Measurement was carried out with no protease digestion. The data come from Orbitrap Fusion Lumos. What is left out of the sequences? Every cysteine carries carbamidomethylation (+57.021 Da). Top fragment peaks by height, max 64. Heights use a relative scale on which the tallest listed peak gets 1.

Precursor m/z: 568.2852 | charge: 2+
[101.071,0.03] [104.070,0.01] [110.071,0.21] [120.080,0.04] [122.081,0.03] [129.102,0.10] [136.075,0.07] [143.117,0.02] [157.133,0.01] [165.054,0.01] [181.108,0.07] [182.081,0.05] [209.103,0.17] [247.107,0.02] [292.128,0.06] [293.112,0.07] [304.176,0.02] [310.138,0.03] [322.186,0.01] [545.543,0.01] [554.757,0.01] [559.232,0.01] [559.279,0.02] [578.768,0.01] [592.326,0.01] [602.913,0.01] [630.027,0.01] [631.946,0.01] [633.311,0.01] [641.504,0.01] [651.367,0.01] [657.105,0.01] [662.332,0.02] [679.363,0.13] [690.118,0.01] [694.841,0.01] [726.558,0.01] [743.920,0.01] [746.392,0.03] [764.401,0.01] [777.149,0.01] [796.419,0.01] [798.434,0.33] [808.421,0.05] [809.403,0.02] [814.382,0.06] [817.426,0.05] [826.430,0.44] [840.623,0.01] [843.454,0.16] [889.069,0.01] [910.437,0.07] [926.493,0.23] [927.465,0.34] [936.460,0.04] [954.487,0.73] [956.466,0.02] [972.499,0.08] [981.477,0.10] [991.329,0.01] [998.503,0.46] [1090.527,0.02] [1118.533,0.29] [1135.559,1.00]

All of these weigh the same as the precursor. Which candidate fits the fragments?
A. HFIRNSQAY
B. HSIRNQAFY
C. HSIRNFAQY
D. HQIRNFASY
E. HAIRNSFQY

E fits best.

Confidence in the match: almost certain, 99%
Explained peaks: 101.071 is Q immonium, 110.071 is H immonium, 120.080 is F immonium, 136.075 is Y immonium, 181.108 is a(2), 182.081 is y(1), 209.103 is b(2), 292.128 is y(2)-H2O, 293.112 is y(2)-NH3, 304.176 is b(3)-H2O, 310.138 is y(2), 322.186 is b(3), 559.279 is p-H2O++, 592.326 is b(5), 651.367 is a(6), 662.332 is b(6)-NH3, 679.363 is b(6), 798.434 is a(7), 808.421 is b(7)-H2O, 809.403 is b(7)-NH3, 814.382 is y(6), 826.430 is b(7), 910.437 is y(7)-NH3, 926.493 is a(8), 927.465 is y(7), 954.487 is b(8), 981.477 is y(8)-NH3, 998.503 is y(8), 1135.559 is p